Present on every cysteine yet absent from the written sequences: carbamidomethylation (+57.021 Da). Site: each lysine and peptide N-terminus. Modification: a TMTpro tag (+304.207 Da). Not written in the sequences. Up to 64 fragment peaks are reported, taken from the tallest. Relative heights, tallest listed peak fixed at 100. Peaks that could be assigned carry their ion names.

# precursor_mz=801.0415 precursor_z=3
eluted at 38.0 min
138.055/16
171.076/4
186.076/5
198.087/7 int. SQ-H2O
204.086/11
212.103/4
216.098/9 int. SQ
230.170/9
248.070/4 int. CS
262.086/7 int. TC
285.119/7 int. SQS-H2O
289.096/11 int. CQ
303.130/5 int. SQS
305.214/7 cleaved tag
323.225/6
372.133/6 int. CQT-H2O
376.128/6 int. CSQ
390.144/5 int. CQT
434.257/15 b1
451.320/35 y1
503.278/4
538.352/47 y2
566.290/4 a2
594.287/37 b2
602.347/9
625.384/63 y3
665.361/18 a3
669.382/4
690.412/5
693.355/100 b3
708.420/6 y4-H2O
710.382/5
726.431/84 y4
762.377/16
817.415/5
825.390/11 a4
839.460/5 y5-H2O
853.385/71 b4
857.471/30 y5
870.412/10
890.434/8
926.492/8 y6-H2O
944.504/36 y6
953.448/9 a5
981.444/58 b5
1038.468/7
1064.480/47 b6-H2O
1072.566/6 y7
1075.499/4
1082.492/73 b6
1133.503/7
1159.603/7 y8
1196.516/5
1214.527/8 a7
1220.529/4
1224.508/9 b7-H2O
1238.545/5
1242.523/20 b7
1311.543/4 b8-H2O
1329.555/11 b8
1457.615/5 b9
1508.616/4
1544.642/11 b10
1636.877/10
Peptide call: ECVCQTCSQSMTSSK
Assignment confidence: very high, 99%
Modified residues: only the fixed ones
Elemental formula: C82[13C]14H163N23[15N]4O35S4
Monoisotopic mass: 2400.1039 Da
Error: -0.5 ppm
Bonds covered: 14 of 14
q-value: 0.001
Protein's organism: Rattus norvegicus
Measured neutral mass: 2400.103 Da
Order not fixed by the main ion series: none

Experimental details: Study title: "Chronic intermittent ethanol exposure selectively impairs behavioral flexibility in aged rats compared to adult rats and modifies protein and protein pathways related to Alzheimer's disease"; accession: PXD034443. Taxonomy: Rattus norvegicus. Conditions of this sample: material: hippocampus; time: young adult (8 weeks old at start); tmt mix: ethanol gavage and water gavage rats; fraction: 21. Protease: trypsin. Spectrometer: Q Exactive HF.